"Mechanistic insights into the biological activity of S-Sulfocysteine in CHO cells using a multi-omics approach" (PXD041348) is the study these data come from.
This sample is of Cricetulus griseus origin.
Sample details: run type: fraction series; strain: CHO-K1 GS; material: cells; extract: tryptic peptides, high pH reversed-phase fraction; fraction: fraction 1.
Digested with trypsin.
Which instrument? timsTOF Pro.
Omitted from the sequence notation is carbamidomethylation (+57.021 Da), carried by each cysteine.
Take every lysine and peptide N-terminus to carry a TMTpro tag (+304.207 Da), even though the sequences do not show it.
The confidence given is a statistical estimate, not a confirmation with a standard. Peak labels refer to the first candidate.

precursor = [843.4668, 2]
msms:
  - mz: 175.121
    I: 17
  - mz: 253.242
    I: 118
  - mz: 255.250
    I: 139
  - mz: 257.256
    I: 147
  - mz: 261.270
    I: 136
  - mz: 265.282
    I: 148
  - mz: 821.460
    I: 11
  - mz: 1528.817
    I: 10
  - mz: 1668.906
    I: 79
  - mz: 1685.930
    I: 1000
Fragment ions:
y1 175.121
p 1685.930
Top candidate: TTEAEKNER
Reliability: weak, 60%
Precursor neutral mass: 1684.919 Da